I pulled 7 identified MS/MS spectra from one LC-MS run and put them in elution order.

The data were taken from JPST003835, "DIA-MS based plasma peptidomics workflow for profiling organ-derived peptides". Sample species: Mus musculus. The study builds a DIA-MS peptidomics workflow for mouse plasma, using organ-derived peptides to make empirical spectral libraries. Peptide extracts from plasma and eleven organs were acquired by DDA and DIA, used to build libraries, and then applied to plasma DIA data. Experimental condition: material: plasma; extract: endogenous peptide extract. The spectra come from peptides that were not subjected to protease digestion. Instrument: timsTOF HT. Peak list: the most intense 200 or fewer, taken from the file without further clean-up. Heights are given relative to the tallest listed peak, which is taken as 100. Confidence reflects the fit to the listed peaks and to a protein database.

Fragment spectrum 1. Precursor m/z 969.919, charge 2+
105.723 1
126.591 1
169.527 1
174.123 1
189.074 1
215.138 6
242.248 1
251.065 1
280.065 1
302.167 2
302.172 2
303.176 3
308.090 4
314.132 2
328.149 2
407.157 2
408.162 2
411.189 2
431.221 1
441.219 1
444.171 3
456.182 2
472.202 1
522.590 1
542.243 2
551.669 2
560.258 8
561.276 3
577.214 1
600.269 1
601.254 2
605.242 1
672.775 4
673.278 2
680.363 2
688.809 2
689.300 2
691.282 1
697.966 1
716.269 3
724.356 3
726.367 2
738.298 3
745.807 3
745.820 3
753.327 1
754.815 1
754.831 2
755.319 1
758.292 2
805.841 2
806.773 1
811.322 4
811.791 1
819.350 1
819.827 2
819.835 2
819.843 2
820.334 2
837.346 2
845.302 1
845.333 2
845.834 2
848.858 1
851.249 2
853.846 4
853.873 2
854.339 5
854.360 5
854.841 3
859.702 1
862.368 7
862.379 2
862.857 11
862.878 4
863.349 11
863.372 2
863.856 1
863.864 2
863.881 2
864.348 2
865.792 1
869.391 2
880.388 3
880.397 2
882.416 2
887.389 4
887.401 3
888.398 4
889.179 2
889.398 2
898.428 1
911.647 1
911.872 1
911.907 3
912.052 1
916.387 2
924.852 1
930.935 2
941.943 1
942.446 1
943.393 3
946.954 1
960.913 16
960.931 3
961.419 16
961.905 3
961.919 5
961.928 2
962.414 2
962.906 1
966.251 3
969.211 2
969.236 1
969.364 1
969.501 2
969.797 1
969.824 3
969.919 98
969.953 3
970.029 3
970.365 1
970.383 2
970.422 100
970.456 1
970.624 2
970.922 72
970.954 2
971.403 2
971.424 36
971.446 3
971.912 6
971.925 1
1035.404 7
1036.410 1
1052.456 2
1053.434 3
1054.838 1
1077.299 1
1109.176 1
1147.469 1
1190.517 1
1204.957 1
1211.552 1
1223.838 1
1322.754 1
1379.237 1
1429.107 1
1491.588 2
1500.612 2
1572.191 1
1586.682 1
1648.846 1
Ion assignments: 215.138 (y2 +PV) | 302.172 (y3 +S) | 431.221 (y4 +E) | 560.258 (y5 +E) | 689.300 (y6 +E) | 887.401 (y8 +PT) | 862.379 (y16++) | 441.219 (b4) | 880.388 (b8) | 1052.456 (b10 +GD) | 754.815 (b14++) | 819.350 (b15++ +E) | 862.857 (b16++ +S) | 542.243 (y5-H2O) | 869.391 (y8-H2O) | 853.873 (y16-NH3++) | 1035.404 (b10-NH3) | 1491.588 (b14-NH3) | 745.807 (b14-H2O++) | 853.846 (b16-H2O++) | 960.913 (precursor-H2O++) | 969.919 (precursor++) | 328.149 (int PTE) | 755.319 (b14++ isotope) | 862.878 (y16++ isotope) | 863.372 (y16++ 2nd isotope) | 961.419 (precursor-H2O++ isotope) | 961.919 (precursor-H2O++ 2nd isotope) | 961.928 (precursor-H2O++ 2nd isotope) | 962.414 (precursor-H2O++ 3rd isotope) | 1036.410 (b10-NH3 isotope)
Shortlist:
* QSPQQHSSGDPTEEESPV (prob. 90%)

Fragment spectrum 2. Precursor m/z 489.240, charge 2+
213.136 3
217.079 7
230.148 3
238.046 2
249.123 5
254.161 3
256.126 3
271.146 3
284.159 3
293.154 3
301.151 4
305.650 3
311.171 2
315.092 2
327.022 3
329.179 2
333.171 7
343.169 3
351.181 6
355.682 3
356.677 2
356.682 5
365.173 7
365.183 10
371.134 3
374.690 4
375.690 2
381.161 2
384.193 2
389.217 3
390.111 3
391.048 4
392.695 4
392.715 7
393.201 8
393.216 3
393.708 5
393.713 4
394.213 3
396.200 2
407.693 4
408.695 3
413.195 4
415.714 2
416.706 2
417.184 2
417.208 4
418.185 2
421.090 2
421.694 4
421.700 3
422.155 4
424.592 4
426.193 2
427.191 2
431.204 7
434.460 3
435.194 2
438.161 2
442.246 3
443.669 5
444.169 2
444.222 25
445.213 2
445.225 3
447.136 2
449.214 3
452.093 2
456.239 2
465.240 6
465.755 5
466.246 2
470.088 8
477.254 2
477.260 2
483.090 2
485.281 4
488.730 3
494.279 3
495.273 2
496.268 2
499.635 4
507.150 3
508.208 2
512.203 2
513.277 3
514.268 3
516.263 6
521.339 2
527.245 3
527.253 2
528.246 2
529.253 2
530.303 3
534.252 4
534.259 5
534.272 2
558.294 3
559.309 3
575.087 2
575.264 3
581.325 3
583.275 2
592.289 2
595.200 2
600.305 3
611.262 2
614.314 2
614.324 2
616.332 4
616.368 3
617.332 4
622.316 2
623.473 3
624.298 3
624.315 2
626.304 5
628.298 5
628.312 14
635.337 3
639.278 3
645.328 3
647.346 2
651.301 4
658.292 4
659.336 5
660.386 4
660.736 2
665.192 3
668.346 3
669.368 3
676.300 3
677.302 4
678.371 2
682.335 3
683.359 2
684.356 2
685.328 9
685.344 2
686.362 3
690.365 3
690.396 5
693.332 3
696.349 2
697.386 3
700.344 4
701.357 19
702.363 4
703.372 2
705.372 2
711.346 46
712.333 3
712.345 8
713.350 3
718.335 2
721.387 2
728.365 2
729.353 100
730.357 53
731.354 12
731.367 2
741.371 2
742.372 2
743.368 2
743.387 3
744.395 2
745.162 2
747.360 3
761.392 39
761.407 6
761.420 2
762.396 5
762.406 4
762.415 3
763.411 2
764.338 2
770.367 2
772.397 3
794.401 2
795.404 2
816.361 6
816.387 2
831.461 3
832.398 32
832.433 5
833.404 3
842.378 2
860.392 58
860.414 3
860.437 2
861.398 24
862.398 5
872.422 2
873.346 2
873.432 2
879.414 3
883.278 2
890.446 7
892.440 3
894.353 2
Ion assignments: 249.123 (y2 +MV) | 534.259 (y5 +PST) | 690.365 (y6 +R) | 761.392 (y7 +A) | 890.446 (y8 +E) | 217.079 (b2 +SE) | 444.222 (b4 +AR) | 628.312 (b6 +PS) | 729.353 (b7 +T) | 365.183 (b7++) | 860.392 (b8 +M) | 743.387 (y7-H2O) | 872.422 (y8-H2O) | 427.191 (b4-NH3) | 305.650 (b6-H2O++) | 711.346 (b7-H2O) | 712.333 (b7-NH3) | 842.378 (b8-H2O) | 421.694 (b8-H2O++) | 701.357 (a7) | 832.398 (a8) | 254.161 (int RP) | 445.225 (b4 isotope) | 702.363 (a7 isotope) | 703.372 (a7 2nd isotope) | 712.345 (b7-H2O isotope) | 713.350 (b7-H2O 2nd isotope) | 730.357 (b7 isotope) | 731.354 (b7 2nd isotope) | 731.367 (b7 2nd isotope) | 744.395 (y7-H2O isotope) | 762.396 (y7 isotope) | 833.404 (a8 isotope) | 861.398 (b8 isotope) | 862.398 (b8 2nd isotope) | 873.432 (y8-H2O isotope)
Shortlist:
* SEARPSTMV (prob. 99%)

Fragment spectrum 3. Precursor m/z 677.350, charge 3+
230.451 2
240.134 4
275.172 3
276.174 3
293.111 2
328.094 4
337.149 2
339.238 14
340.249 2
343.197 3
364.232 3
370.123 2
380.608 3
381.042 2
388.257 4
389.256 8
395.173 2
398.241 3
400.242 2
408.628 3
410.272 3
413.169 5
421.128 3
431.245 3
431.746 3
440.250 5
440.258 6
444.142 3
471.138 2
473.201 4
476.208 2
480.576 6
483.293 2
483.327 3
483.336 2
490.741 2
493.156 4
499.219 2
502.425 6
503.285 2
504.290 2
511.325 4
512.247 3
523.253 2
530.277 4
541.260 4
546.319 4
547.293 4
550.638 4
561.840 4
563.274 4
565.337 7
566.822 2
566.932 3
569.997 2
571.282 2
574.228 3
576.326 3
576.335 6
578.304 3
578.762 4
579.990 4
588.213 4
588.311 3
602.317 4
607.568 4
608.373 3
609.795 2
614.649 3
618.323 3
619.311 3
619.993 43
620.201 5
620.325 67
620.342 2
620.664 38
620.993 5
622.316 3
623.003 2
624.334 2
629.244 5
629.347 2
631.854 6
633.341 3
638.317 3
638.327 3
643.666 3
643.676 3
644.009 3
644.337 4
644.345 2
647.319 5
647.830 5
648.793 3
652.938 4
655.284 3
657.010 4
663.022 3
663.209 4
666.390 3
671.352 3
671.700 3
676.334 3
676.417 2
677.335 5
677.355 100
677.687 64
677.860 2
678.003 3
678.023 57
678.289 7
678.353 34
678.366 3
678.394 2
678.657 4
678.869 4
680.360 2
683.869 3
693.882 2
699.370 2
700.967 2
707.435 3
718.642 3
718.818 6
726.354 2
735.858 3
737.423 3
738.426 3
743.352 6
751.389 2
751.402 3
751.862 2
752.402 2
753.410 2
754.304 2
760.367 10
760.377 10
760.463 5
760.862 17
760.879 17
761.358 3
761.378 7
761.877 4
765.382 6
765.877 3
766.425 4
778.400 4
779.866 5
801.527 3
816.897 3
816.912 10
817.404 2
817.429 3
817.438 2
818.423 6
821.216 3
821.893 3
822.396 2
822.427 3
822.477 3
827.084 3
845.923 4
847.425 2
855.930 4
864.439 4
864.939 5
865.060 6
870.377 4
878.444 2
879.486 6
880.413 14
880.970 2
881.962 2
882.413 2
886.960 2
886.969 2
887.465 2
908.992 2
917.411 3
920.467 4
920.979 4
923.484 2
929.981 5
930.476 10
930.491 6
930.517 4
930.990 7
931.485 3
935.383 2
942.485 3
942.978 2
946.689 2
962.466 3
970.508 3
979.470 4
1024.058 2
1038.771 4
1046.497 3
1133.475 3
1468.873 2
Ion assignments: 275.172 (y2 +QK) | 388.257 (y3 +I) | 503.285 (y4 +D) | 618.323 (y5 +D) | 765.382 (y6 +F) | 880.413 (y7 +D) | 979.470 (y8 +V) | 647.319 (y11++ +GEK) | 760.367 (y13++ +PE) | 816.912 (y14++ +I) | 880.970 (y15++ +K) | 619.993 (y16+++ +P) | 643.676 (y17+++ +A) | 398.241 (b4) | 511.325 (b5 +I) | 608.373 (b6 +P) | 737.423 (b7 +E) | 923.484 (b9 +GE) | 633.341 (b12++ +KVD) | 821.893 (b15++ +FDD) | 878.444 (b16++ +I) | 942.485 (b17++ +Q) | 962.466 (y8-NH3) | 609.795 (y10-H2O++) | 638.317 (y11-H2O++) | 751.862 (y13-NH3++) | 920.467 (y16-H2O++) | 566.822 (b11-H2O++) | 624.334 (b12-H2O++) | 483.327 (a5) | 671.352 (precursor-H2O+++) | 677.355 (precursor+++) | 620.325 (y16+++ isotope) | 620.664 (y16+++ 2nd isotope) | 620.993 (y16+++ 3rd isotope) | 644.009 (y17+++ isotope) | 644.337 (y17+++ 2nd isotope) | 644.345 (y17+++ 2nd isotope) | 677.687 (precursor+++ isotope) | 678.023 (precursor+++ 2nd isotope) | 678.353 (precursor+++ 3rd isotope) | 738.426 (b7 isotope) | 760.862 (y13++ isotope) | 761.358 (y13++ 2nd isotope) | 822.396 (b15++ isotope) | 942.978 (b17++ isotope)
Shortlist:
* TAPKIPEGEKVDFDDIQK (prob. 90%)

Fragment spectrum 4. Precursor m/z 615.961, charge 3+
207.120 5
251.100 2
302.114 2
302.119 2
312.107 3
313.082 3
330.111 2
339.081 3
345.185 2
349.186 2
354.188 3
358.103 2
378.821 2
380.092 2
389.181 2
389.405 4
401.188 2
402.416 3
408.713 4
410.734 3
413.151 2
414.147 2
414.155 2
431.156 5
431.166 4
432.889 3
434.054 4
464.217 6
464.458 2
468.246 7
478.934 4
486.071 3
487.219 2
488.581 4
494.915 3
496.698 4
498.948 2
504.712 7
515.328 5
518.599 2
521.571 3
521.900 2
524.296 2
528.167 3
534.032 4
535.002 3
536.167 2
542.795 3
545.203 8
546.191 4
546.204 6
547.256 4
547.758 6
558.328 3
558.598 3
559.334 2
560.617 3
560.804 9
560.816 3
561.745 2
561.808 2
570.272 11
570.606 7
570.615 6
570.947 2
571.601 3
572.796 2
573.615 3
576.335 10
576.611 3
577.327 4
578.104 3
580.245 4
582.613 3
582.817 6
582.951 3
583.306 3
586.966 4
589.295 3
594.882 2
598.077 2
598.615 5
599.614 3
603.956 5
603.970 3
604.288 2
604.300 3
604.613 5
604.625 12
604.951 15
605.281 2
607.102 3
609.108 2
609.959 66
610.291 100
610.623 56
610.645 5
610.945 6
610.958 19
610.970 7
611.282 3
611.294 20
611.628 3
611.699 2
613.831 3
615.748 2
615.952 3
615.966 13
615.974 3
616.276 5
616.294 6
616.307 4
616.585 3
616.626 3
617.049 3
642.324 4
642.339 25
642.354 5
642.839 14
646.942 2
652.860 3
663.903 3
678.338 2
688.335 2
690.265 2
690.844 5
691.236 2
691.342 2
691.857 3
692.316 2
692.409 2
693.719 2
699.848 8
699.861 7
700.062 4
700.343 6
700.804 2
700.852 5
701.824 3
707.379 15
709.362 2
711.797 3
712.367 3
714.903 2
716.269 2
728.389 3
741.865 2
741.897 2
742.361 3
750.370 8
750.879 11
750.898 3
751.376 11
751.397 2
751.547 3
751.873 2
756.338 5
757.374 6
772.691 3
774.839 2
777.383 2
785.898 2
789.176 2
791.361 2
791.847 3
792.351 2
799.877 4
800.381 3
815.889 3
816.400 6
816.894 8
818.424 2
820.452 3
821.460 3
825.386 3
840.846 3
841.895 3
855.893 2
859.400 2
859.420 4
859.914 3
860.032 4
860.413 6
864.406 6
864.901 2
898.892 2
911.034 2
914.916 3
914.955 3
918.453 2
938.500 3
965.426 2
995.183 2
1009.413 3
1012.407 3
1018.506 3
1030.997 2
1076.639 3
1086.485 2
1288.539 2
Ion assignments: 576.335 (y5) | 707.379 (y6 +M) | 354.188 (y6++) | 820.452 (y7 +L) | 410.734 (y7++) | 468.246 (y8++ +D) | 560.804 (y10++ +GK) | 642.339 (y11++ +Y) | 699.848 (y12++ +D) | 750.370 (y13++ +T) | 815.889 (y14++ +M) | 859.420 (y15++ +S) | 799.877 (b14++) | 558.328 (y5-H2O) | 345.185 (y6-H2O++) | 918.453 (y8-NH3) | 690.844 (y12-H2O++) | 741.865 (y13-NH3++) | 330.111 (b3-NH3) | 431.156 (b4-NH3) | 545.203 (b5-H2O) | 546.191 (b5-NH3) | 1009.413 (b9-NH3) | 504.712 (b9-H2O++) | 561.745 (b10-NH3++) | 791.361 (b14-NH3++) | 609.959 (precursor-H2O+++) | 610.291 (precursor-NH3+++) | 615.966 (precursor+++) | 349.186 (int YGK) | 464.217 (int DYGK) | 610.623 (precursor-NH3+++ isotope) | 610.958 (precursor-NH3+++ 2nd isotope) | 611.294 (precursor-NH3+++ 3rd isotope) | 642.839 (y11++ isotope) | 691.342 (y12-H2O++ isotope) | 742.361 (y13-NH3++ isotope) | 800.381 (b14++ isotope) | 859.914 (y15++ isotope)
Shortlist:
* QSMTDYGKDLMEKAKT (prob. 99%)

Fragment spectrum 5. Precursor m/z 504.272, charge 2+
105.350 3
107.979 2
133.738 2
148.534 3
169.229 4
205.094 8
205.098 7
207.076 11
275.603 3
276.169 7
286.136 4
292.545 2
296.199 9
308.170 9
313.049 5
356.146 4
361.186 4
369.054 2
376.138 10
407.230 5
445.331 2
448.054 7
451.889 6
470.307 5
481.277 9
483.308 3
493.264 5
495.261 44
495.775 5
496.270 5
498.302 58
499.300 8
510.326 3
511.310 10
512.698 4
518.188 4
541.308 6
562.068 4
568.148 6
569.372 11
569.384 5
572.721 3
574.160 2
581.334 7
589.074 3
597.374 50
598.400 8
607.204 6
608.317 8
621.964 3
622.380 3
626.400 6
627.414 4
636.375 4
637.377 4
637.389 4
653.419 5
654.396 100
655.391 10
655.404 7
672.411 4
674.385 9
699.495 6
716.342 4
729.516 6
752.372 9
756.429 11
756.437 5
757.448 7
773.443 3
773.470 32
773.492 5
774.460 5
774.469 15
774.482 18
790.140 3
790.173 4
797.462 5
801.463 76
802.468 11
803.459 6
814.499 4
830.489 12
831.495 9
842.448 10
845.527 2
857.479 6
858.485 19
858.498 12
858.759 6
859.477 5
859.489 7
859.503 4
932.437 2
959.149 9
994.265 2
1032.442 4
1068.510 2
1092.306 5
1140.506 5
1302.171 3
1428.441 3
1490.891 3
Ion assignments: 752.372 (y7) | 498.302 (b4) | 597.374 (b5 +V) | 654.396 (b6 +G) | 801.463 (b7 +F) | 858.485 (b8 +G) | 481.277 (b4-NH3) | 470.307 (a4) | 626.400 (a6) | 773.470 (a7) | 830.489 (a8) | 205.098 (int GF) | 361.186 (int VGFG) | 655.404 (b6 isotope) | 774.469 (a7 isotope) | 802.468 (b7 isotope) | 831.495 (a8 isotope)
Shortlist:
* RVLEVGFGM (prob. 99%)

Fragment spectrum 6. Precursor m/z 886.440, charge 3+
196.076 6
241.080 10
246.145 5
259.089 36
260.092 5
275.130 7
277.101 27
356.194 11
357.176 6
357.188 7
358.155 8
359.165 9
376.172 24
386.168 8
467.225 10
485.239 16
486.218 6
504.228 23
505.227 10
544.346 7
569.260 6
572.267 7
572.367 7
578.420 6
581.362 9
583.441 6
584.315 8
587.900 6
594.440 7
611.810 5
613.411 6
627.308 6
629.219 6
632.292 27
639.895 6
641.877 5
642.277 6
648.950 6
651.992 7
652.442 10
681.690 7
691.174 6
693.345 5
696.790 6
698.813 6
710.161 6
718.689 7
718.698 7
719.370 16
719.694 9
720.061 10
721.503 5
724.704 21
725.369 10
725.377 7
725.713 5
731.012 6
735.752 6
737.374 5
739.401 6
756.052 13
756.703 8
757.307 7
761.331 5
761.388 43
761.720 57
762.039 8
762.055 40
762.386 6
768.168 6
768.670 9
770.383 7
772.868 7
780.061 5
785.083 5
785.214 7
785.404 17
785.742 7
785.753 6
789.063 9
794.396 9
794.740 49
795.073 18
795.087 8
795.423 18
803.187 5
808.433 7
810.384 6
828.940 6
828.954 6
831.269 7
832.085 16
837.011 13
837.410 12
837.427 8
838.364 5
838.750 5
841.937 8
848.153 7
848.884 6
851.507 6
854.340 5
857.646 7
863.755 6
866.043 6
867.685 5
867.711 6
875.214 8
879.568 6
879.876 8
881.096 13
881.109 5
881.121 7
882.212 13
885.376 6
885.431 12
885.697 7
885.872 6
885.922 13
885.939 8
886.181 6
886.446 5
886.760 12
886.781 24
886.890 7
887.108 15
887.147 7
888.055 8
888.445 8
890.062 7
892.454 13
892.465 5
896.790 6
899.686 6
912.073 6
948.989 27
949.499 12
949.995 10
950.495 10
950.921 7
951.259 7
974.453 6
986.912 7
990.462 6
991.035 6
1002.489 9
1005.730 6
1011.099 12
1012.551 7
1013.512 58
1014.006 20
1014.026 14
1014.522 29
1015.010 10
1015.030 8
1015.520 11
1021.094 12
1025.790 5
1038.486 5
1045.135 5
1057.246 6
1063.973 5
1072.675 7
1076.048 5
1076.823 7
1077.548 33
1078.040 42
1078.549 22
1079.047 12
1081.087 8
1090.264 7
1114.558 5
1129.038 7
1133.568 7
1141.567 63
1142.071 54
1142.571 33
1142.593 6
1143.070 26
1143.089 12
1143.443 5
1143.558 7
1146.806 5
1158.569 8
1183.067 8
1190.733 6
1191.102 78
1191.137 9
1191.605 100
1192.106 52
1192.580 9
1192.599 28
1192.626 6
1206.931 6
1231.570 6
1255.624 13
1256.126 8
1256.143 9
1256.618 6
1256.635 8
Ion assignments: 277.101 (y2 +EE) | 376.172 (y3 +V) | 504.228 (y4 +Q) | 632.292 (y5 +Q) | 761.331 (y6 +E) | 1158.569 (y9 +RQL) | 572.267 (b6) | 693.345 (b13++) | 892.454 (b16++ +NRQ) | 948.989 (b17++ +L) | 1013.512 (b18++ +E) | 1077.548 (b19++ +Q) | 1141.567 (b20++ +Q) | 1191.102 (b21++ +V) | 1255.624 (b22++ +E) | 259.089 (y2-H2O) | 358.155 (y3-H2O) | 486.218 (y4-H2O) | 356.194 (int QQV) | 357.176 (int QVE) | 386.168 (int EQQ) | 260.092 (y2-H2O isotope) | 505.227 (y4 isotope) | 949.499 (b17++ isotope) | 949.995 (b17++ 2nd isotope) | 950.495 (b17++ 3rd isotope) | 1014.006 (b18++ isotope) | 1078.040 (b19++ isotope) | 1078.549 (b19++ 2nd isotope) | 1079.047 (b19++ 3rd isotope) | 1142.071 (b20++ isotope) | 1142.571 (b20++ 2nd isotope) | 1143.070 (b20++ 3rd isotope) | 1191.605 (b21++ isotope) | 1192.106 (b21++ 2nd isotope) | 1192.599 (b21++ 3rd isotope) | 1256.126 (b22++ isotope) | 1256.618 (b22++ 2nd isotope) | 1256.635 (b22++ 2nd isotope)
Shortlist:
* GNTEGLQKSLEDLNRQLEQQVEE (prob. 90%)

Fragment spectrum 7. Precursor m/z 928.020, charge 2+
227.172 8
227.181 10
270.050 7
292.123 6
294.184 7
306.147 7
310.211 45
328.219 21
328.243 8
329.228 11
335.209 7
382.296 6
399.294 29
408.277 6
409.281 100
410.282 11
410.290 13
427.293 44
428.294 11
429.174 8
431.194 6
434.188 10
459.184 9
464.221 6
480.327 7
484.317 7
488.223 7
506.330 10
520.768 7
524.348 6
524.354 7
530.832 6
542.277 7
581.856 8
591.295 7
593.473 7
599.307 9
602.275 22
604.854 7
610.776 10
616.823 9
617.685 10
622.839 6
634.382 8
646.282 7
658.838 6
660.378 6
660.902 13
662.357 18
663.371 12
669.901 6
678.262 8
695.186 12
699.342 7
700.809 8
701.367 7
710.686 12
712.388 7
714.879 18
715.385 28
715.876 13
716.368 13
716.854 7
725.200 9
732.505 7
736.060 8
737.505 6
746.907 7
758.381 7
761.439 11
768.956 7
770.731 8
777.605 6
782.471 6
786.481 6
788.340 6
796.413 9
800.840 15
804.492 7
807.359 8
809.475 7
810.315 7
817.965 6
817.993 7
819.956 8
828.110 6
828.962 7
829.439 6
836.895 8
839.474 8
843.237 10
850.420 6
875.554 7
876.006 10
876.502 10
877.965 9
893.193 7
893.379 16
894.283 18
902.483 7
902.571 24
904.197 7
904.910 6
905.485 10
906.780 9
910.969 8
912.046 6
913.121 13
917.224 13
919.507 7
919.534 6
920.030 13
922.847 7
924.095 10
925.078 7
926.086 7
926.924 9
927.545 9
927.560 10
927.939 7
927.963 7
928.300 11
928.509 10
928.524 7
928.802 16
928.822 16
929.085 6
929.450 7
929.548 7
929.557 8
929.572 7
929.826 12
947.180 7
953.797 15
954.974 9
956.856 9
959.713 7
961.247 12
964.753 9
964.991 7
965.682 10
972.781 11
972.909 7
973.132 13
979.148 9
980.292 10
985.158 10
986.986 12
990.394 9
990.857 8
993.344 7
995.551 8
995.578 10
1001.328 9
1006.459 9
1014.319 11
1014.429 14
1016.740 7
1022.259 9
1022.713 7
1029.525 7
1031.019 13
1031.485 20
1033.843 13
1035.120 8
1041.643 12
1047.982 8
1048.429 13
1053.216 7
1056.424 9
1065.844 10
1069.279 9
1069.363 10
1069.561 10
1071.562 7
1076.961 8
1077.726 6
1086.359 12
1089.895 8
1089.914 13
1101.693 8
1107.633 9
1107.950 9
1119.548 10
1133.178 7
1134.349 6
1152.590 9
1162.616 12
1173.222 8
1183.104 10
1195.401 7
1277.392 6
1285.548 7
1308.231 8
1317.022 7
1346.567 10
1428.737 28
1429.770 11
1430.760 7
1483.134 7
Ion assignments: 434.188 (y5) | 678.262 (y7 +DE) | 893.379 (y9 +SK) | 1006.459 (y10 +L) | 1119.548 (y11 +L) | 1428.737 (y14 +PIV) | 714.879 (y14++) | 227.172 (b2 +II) | 328.219 (b3 +T) | 427.293 (b4 +V) | 524.348 (b5 +P) | 782.471 (b15++) | 817.993 (b16++ +A) | 788.340 (y8-H2O) | 310.211 (b3-H2O) | 409.281 (b4-H2O) | 506.330 (b5-H2O) | 809.475 (b16-NH3++) | 399.294 (a4) | 919.507 (precursor-NH3++) | 410.282 (b4-H2O isotope) | 428.294 (b4 isotope) | 715.385 (y14++ isotope)
Shortlist:
* IITVPIVLLSKDEAAADS (prob. 90%)